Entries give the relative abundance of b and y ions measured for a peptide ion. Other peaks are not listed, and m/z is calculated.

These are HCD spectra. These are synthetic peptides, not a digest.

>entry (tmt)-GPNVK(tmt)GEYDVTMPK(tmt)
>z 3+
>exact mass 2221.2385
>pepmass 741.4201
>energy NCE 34
#mass | INTENSITY | ion
237.168 | 2 | y_2²⁺
287.192 | 9 | b_1
376.276 | 15 | y_1
473.328 | 71 | y_2
477.810 | 7 | b_5²⁺
498.287 | 4 | b_3
506.321 | 4 | b_6²⁺
570.843 | 24 | b_7²⁺
597.356 | 5 | b_4
604.369 | 10 | y_3
652.374 | 9 | b_8²⁺
705.417 | 16 | y_4
709.888 | 100 | b_9²⁺
759.422 | 22 | b_10²⁺
804.485 | 21 | y_5
809.946 | 30 | b_11²⁺
813.452 | 6 | y_10²⁺
862.987 | 2 | y_11²⁺
875.466 | 13 | b_12²⁺
919.512 | 5 | y_6
968.534 | 5 | y_13²⁺
1082.575 | 3 | y_7
1268.639 | 4 | y_9
1418.768 | 2 | b_9

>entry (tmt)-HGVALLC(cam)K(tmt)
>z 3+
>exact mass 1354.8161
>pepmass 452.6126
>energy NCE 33
#mass | INTENSITY | ion
212.629 | 2 | b_2²⁺
262.163 | 18 | b_3²⁺
268.657 | 12 | y_2²⁺
297.682 | 52 | b_4²⁺
325.199 | 7 | y_3²⁺
354.224 | 7 | b_5²⁺
367.229 | 4 | b_1
376.276 | 32 | y_1
424.251 | 13 | b_2
523.319 | 23 | b_3
536.306 | 100 | y_2
594.356 | 75 | b_4
649.390 | 33 | y_3
707.440 | 34 | b_5
762.474 | 4 | y_4
820.524 | 3 | b_6
833.512 | 1 | y_5

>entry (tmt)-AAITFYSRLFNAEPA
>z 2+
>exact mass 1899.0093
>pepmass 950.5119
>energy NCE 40
#mass | INTENSITY | ion
187.108 | 62 | y_2
301.207 | 96 | b_1
372.244 | 100 | b_2
485.328 | 43 | b_3
570.324 | 11 | b_8²⁺
586.376 | 41 | b_4
626.866 | 4 | b_9²⁺
700.400 | 3 | b_10²⁺
733.445 | 38 | b_5
757.422 | 16 | b_11²⁺
857.462 | 10 | b_13²⁺
896.508 | 20 | b_6
917.484 | 5 | y_8
983.540 | 9 | b_7
1004.516 | 4 | y_9
1167.579 | 6 | y_10
1314.648 | 8 | y_11
1415.695 | 12 | y_12
1528.779 | 14 | y_13
1599.817 | 5 | y_14

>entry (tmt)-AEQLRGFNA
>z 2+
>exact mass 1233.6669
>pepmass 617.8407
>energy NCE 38
#mass | INTENSITY | ion
204.098 | 33 | y_2
301.207 | 42 | b_1
414.250 | 67 | b_5²⁺
430.250 | 58 | b_2
442.761 | 8 | b_6²⁺
516.295 | 17 | b_7²⁺
558.308 | 100 | b_3
564.289 | 8 | y_5
573.317 | 42 | b_8²⁺
671.393 | 50 | b_4
677.373 | 8 | y_6
805.432 | 25 | y_7
934.474 | 25 | y_8

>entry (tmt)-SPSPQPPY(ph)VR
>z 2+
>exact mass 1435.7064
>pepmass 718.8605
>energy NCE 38
#mass | INTENSITY | ion
175.119 | 43 | y_1
274.187 | 5 | y_2
317.202 | 93 | b_1
356.165 | 5 | y_5²⁺
414.255 | 3 | b_2
468.721 | 4 | y_7²⁺
501.287 | 33 | b_3
517.217 | 2 | y_3
560.763 | 3 | y_9²⁺
614.270 | 9 | y_4
711.323 | 100 | y_5
726.398 | 67 | b_5
936.434 | 28 | y_7
1023.466 | 11 | y_8
1120.519 | 45 | y_9
1262.602 | 7 | b_9

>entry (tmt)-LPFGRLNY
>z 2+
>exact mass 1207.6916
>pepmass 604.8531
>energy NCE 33
#mass | INTENSITY | ion
182.081 | 2 | y_1
296.124 | 4 | y_2
343.254 | 88 | b_1
400.753 | 13 | b_5²⁺
433.730 | 5 | y_7²⁺
440.307 | 2 | b_2
457.295 | 3 | b_6²⁺
514.316 | 17 | b_7²⁺
587.375 | 8 | b_3
622.331 | 3 | y_5
644.397 | 3 | b_4
769.399 | 3 | y_6
866.452 | 100 | y_7

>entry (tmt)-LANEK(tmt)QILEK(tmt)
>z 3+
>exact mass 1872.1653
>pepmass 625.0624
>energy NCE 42
#mass | INTENSITY | ion
343.254 | 69 | b_1
376.276 | 80 | y_1
414.291 | 37 | b_2
505.318 | 57 | y_2
507.821 | 40 | b_5²⁺
528.334 | 30 | b_3
571.850 | 71 | b_6²⁺
608.905 | 17 | y_6²⁺
618.402 | 71 | y_3
628.392 | 33 | b_7²⁺
657.377 | 37 | b_4
673.426 | 9 | y_7²⁺
684.934 | 19 | b_8²⁺
730.448 | 13 | y_8²⁺
731.486 | 32 | y_4
749.456 | 11 | b_9²⁺
765.966 | 19 | y_9²⁺
859.545 | 100 | y_5
1014.635 | 6 | b_5
1142.693 | 6 | b_6

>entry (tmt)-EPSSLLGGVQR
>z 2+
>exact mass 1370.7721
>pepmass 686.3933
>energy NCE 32
#mass | INTENSITY | ion
175.119 | 25 | y_1
303.178 | 2 | y_2
359.213 | 97 | b_1
456.266 | 2 | b_2
459.267 | 1 | y_4
507.291 | 3 | y_10²⁺
516.289 | 6 | y_5
629.373 | 5 | y_6
630.330 | 6 | b_4
742.457 | 3 | y_7
743.414 | 14 | b_5
829.489 | 4 | y_8
856.498 | 11 | b_6
913.519 | 6 | b_7
916.521 | 6 | y_9
970.541 | 15 | b_8
1013.574 | 100 | y_10
1069.609 | 12 | b_9
1197.668 | 10 | b_10

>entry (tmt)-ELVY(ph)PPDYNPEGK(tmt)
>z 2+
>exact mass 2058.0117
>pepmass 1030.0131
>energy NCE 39
#mass | INTENSITY | ion
359.213 | 89 | b_1
376.276 | 16 | y_1
433.297 | 46 | y_2
472.297 | 100 | b_2
562.340 | 4 | y_3
571.365 | 95 | b_3
574.793 | 1 | y_8²⁺
623.319 | 16 | y_9²⁺
659.393 | 78 | y_4
773.435 | 15 | y_5
814.395 | 49 | b_4
911.448 | 3 | b_5
936.499 | 18 | y_6
1051.526 | 5 | y_7
1123.527 | 4 | b_7
1148.578 | 9 | y_8
1245.631 | 30 | y_9
1400.634 | 1 | b_9
1488.661 | 1 | y_10

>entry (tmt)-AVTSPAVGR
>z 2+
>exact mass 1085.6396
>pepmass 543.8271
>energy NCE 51
#mass | INTENSITY | ion
175.119 | 100 | y_1
232.140 | 21 | y_2
301.207 | 97 | b_1
331.209 | 17 | y_3
400.276 | 63 | b_2
402.246 | 6 | y_4
499.299 | 29 | y_5
501.323 | 57 | b_3
586.331 | 11 | y_6
588.355 | 89 | b_4
687.378 | 10 | y_7
756.445 | 14 | b_6
786.447 | 6 | y_8

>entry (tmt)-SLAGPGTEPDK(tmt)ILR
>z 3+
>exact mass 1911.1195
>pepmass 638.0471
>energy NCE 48
#mass | INTENSITY | ion
175.119 | 85 | y_1
288.203 | 15 | y_2
317.202 | 100 | b_1
379.776 | 23 | y_4²⁺
401.287 | 9 | y_3
430.286 | 66 | b_2
485.816 | 11 | y_6²⁺
501.323 | 47 | b_3
558.345 | 68 | b_4
706.409 | 2 | y_11²⁺
712.419 | 11 | b_6
758.545 | 11 | y_4
942.509 | 2 | b_8
970.625 | 11 | y_6